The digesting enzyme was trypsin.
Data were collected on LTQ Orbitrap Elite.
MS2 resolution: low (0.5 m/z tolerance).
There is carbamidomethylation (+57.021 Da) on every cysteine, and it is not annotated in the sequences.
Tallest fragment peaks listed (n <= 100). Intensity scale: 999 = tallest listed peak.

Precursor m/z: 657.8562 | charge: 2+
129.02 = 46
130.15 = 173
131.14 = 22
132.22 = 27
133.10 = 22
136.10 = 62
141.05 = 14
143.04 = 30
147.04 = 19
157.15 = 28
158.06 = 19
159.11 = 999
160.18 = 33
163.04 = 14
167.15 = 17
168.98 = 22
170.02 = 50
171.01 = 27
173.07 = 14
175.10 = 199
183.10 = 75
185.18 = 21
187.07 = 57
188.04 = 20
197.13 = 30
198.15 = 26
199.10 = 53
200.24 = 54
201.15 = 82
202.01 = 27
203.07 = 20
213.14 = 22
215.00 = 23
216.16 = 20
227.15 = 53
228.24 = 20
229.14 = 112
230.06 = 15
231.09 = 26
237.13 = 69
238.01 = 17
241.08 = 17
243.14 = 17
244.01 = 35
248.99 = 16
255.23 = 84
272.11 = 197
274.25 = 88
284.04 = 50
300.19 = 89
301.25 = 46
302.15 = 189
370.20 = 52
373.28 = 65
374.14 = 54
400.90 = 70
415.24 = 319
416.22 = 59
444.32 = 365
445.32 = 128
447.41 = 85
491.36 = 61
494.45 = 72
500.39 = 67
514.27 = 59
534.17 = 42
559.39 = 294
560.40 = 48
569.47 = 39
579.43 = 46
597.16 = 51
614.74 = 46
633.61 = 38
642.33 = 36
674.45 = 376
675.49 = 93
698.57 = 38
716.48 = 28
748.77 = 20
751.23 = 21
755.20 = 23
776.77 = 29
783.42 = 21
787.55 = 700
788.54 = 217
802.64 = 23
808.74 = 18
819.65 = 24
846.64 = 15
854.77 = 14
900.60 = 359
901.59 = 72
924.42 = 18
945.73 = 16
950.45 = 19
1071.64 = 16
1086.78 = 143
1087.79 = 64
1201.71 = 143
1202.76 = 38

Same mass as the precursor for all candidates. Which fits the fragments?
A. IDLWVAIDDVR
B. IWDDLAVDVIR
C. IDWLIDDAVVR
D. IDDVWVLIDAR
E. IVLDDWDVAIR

The answer is C. b and y ions with a match: 7 for A, 6 for B, 12 for C, 4 for D and 3 for E.

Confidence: 99%
Ions assigned:
159.11: W immonium
787.55: y7
674.45: y6
444.32: y4
900.60: y8
415.24: b3
559.39: y5
788.54: y7+i
175.10: y1
1201.71: y10
1086.78: y9
445.32: y4+i
229.14: b2
675.49: y6+i
274.25: y2
201.15: a2
901.59: y8+i
500.39: a4
373.28: y3
1087.79: y9+i
416.22: b3+i
560.40: y5+i
1202.76: y10+i
157.15: y1-H2O